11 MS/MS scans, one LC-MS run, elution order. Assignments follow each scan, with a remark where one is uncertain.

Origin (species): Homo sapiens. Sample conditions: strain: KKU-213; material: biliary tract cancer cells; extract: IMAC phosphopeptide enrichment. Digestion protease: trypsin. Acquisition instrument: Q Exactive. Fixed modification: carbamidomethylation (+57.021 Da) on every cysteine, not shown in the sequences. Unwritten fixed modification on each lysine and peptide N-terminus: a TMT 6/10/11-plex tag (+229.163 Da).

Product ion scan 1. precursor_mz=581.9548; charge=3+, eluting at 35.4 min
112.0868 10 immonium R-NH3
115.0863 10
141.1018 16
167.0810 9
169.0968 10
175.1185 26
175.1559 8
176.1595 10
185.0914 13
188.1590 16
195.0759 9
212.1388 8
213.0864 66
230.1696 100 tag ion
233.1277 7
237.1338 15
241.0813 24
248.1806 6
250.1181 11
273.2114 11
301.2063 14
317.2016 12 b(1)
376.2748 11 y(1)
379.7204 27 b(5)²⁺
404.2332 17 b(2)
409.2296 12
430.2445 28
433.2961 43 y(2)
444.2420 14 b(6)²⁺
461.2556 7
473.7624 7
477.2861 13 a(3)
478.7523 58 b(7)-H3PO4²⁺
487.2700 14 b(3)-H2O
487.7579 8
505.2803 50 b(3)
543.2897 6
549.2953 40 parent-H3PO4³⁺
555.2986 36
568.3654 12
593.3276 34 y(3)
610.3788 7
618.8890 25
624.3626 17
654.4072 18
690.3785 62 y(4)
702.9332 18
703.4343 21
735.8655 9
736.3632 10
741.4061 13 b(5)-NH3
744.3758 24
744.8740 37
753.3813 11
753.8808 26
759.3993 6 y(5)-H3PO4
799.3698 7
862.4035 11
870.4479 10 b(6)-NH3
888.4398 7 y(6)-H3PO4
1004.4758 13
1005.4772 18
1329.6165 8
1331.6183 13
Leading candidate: SSTPRES(+79.97)PCGK
How sure: 0.99
Modified residues: phosphorylation on S7

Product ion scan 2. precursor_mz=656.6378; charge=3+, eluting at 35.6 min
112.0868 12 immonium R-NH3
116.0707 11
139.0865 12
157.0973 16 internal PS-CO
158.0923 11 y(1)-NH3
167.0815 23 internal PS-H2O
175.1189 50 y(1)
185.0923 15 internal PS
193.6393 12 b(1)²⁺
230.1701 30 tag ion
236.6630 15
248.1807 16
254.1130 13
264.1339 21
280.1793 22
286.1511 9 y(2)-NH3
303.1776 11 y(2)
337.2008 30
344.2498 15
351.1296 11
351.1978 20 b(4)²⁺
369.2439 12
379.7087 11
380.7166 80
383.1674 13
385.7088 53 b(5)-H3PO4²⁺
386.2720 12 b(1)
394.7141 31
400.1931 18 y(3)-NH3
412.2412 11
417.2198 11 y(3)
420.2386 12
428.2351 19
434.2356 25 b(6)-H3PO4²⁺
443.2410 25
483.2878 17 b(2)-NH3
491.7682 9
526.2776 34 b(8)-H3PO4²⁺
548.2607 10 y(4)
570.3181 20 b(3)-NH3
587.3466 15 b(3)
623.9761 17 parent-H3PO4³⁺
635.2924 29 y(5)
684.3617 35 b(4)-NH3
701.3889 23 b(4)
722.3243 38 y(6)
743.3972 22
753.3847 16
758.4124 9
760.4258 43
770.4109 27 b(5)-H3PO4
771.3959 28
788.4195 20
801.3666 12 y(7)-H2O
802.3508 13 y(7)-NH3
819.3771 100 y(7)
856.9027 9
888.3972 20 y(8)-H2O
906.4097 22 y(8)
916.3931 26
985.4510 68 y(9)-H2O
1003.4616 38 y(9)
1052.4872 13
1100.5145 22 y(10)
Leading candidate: RNSNS(+79.97)PPSPSSMNQR
How sure: 0.65
Not ruled out: RNSNSPPS(+79.97)PSSMNQR (confidence 0.35)
The fragments leave the site open.

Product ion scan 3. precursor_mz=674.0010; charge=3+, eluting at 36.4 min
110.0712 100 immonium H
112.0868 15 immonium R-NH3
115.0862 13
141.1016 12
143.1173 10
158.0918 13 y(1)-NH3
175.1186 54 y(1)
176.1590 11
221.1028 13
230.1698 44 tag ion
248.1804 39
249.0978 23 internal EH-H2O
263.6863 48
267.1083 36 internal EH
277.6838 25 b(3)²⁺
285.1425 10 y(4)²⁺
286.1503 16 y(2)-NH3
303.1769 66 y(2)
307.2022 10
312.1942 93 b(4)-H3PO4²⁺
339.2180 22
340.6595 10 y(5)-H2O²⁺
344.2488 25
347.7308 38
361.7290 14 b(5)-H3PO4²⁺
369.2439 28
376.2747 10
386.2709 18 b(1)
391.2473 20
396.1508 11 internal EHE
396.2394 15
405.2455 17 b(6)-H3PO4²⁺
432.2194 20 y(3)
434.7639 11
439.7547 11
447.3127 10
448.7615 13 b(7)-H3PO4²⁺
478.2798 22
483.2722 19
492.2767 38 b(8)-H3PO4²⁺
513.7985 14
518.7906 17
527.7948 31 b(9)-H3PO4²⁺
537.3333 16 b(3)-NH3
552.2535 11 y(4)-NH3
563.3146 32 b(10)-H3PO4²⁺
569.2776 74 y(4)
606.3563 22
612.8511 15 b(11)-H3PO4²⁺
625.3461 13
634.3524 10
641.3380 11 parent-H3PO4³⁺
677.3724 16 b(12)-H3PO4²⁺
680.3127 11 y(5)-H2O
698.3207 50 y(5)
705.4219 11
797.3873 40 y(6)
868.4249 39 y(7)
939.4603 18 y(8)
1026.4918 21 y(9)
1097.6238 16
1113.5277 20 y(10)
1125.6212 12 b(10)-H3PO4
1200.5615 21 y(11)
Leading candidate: RPAS(+79.97)VSSSAAVEHEQR
How sure: 0.99
Modified residues: phosphorylation on S4

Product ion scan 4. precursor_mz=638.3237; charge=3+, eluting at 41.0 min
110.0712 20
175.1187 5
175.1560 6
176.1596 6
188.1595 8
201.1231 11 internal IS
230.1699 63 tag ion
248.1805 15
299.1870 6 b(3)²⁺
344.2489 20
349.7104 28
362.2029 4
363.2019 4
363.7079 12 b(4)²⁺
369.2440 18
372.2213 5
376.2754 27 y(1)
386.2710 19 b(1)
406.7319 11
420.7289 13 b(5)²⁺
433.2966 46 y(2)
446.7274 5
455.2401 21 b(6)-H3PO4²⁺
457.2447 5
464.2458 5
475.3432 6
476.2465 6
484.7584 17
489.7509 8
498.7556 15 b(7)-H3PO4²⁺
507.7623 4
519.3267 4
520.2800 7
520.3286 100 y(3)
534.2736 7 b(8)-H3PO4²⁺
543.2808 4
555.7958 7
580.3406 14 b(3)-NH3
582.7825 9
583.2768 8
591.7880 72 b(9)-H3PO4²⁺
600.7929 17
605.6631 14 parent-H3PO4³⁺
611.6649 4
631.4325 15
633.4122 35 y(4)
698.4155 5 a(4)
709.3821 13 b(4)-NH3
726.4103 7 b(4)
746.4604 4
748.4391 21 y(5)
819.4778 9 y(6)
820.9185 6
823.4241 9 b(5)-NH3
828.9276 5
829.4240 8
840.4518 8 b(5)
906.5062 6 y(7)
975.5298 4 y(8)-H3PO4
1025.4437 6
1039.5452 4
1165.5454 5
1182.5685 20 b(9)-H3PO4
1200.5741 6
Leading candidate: RPNENS(+79.97)SADISGK
How sure: 0.90
Not ruled out: RPNENSS(+79.97)ADISGK (confidence 0.10)
The fragments leave the site open.
Modified residues: phosphorylation on S6

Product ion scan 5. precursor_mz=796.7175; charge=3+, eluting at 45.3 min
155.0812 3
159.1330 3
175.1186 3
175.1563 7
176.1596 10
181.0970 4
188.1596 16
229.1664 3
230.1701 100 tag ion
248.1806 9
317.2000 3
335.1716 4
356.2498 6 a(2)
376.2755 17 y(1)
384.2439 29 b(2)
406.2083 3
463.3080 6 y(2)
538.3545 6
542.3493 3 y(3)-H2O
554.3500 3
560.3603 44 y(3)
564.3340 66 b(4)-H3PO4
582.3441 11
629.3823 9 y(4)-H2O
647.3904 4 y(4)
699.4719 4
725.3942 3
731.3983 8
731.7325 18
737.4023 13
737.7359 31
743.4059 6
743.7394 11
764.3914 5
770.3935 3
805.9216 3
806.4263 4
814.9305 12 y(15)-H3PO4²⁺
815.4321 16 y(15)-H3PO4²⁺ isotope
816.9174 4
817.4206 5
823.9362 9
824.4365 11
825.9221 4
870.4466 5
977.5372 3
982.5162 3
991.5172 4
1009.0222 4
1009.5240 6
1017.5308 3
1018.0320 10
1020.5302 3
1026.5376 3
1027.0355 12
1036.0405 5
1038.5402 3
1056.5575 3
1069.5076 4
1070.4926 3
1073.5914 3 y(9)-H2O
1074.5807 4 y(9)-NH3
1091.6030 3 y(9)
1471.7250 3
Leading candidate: PGPT(+79.97)PS(+79.97)GTNVGSSGRSPSK
How sure: 0.20
Not ruled out: PGPT(+79.97)PSGTNVGSSGRS(+79.97)PSK (confidence 0.15); PGPT(+79.97)PSGTNVGSS(+79.97)GRSPSK (confidence 0.10); PGPT(+79.97)PSGT(+79.97)NVGSSGRSPSK (confidence 0.10); other (confidence 0.45)
The fragments leave the site open.

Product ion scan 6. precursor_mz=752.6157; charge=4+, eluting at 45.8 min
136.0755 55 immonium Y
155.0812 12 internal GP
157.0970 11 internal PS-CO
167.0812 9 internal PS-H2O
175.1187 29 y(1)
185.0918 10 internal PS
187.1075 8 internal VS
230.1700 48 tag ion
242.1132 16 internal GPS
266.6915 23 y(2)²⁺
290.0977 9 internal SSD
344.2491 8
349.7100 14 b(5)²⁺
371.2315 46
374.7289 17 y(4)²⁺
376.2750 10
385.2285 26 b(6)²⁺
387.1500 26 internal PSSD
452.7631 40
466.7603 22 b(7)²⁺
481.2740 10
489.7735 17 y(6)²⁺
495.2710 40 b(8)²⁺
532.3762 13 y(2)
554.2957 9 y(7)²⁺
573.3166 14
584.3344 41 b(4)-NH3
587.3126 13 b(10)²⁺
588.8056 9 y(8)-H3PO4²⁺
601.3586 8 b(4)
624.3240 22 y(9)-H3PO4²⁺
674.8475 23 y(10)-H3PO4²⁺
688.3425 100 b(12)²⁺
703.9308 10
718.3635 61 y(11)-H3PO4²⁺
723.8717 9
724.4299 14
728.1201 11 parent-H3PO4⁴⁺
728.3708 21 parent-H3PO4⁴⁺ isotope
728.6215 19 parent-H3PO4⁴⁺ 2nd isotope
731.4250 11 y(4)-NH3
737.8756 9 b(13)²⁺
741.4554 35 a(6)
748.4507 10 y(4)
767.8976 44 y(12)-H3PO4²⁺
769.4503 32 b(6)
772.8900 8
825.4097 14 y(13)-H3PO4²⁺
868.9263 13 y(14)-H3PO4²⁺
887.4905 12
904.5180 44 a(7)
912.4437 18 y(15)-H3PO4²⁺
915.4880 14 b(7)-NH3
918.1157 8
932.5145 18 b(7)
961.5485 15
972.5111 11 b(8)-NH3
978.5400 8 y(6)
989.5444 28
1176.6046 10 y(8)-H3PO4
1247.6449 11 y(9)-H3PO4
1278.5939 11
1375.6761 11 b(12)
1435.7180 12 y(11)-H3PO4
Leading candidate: RTGGPAYGPSSDVSTAS(+79.97)ETESEKR
How sure: 0.99
Modified residues: phosphorylation on S17

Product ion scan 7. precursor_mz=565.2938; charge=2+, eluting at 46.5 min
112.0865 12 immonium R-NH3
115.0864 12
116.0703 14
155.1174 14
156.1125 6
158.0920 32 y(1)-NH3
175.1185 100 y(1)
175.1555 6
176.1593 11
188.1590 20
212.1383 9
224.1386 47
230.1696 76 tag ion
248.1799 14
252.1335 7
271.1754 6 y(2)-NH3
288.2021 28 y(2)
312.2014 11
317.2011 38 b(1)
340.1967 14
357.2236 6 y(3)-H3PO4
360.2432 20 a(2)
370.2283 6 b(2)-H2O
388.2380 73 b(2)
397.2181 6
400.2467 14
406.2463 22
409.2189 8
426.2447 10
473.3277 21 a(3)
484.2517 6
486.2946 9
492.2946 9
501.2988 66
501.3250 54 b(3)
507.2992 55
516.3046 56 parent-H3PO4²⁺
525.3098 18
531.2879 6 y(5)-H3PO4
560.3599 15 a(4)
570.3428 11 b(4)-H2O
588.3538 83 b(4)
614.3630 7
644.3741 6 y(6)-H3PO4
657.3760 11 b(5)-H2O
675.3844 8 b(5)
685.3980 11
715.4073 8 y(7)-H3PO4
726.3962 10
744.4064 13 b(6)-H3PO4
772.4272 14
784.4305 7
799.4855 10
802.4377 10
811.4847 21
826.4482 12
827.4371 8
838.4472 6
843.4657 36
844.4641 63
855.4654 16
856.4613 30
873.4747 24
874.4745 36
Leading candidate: SALSSS(+79.97)LR
How sure: 0.98
Modified residues: phosphorylation on S6

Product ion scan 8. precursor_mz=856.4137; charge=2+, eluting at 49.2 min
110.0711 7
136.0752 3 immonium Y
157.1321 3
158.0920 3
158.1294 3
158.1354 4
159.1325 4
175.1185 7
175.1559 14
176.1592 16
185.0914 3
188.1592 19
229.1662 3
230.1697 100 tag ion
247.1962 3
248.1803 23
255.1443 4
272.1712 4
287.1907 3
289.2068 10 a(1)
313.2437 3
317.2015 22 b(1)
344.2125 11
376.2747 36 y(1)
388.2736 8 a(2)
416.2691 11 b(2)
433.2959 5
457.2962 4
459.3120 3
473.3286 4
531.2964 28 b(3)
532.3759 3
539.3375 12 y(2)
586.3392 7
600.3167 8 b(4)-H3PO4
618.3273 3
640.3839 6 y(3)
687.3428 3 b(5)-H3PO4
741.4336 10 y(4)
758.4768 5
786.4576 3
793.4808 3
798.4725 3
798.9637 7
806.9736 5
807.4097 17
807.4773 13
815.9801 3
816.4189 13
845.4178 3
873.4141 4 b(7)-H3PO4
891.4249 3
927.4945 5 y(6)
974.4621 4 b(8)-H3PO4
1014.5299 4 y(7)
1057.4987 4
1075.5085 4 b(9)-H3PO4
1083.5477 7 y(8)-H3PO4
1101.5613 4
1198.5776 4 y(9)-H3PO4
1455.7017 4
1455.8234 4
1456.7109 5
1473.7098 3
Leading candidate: SVDS(+79.97)SGETTYK
How sure: 0.60
Not ruled out: SVDSS(+79.97)GETTYK (confidence 0.35)
The fragments leave the site open.

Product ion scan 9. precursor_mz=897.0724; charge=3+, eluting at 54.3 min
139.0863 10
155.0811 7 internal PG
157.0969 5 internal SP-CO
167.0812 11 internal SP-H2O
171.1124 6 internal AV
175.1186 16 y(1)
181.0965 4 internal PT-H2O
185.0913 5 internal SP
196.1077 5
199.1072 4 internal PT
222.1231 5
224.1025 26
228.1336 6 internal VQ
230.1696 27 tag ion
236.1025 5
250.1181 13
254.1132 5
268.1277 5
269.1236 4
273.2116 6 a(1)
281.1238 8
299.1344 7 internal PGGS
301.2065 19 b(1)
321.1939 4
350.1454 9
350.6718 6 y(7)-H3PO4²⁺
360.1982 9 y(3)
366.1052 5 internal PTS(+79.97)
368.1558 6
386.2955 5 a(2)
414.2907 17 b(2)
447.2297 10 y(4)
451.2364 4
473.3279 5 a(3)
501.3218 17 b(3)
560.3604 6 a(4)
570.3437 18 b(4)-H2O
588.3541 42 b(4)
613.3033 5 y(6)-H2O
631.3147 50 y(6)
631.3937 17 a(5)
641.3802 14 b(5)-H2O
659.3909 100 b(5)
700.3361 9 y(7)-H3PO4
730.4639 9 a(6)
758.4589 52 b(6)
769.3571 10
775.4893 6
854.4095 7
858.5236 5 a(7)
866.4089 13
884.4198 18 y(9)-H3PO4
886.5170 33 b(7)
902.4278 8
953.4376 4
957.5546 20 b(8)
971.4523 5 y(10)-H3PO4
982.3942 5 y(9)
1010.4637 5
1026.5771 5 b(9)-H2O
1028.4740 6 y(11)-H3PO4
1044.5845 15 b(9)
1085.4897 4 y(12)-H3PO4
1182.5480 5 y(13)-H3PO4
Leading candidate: ALSSAVQASPTS(+79.97)PGGSPSS(+79.97)PSSGQR
How sure: 0.80
Not ruled out: ALSSAVQASPT(+79.97)SPGGSPSS(+79.97)PSSGQR (confidence 0.10)
The fragments leave the site open.

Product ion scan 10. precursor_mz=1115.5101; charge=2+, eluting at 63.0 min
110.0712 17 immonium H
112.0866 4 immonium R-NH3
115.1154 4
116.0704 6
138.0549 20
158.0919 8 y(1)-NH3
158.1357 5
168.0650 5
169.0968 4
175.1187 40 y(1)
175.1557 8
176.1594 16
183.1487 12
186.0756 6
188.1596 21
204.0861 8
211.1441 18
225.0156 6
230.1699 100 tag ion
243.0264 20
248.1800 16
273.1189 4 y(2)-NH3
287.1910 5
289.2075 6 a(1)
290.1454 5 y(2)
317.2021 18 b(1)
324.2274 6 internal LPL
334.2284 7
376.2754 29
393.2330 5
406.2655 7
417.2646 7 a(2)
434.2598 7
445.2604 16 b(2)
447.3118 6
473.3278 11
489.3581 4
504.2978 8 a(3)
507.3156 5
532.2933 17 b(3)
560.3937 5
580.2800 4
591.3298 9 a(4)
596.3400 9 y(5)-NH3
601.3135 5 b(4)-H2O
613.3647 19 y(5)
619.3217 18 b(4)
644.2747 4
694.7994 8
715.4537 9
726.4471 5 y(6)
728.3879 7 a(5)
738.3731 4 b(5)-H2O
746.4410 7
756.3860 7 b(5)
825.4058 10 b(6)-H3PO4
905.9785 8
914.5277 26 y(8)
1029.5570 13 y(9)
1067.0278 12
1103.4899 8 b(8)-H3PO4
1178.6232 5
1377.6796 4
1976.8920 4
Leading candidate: SQSSHS(+79.97)YDDSTLPLIDR
How sure: 0.95
Modified residues: phosphorylation on S6

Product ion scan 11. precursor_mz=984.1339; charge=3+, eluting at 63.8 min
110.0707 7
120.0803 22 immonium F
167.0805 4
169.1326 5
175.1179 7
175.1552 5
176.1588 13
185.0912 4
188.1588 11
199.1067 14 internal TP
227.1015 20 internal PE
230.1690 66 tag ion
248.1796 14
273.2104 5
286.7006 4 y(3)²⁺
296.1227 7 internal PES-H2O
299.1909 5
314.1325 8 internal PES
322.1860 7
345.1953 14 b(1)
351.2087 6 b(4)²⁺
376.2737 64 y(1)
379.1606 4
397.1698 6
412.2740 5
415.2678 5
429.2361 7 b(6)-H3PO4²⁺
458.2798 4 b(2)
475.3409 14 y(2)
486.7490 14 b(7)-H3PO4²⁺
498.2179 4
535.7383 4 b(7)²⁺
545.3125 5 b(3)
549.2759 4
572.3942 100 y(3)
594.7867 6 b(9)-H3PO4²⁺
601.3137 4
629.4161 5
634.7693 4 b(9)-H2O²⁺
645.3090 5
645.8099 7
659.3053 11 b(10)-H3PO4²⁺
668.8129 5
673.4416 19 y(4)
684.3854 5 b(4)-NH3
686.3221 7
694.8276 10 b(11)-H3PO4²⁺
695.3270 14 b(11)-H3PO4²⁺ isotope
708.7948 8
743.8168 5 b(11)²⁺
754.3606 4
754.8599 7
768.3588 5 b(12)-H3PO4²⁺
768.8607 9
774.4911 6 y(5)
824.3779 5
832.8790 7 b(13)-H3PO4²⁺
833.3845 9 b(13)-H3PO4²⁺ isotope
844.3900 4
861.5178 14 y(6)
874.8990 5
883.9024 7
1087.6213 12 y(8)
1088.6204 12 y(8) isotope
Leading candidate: DLSRSS(+79.97)DSEEAFETPESTTPVK
How sure: 0.65
Not ruled out: DLSRS(+79.97)SDSEEAFETPESTTPVK (confidence 0.35)
The fragments leave the site open.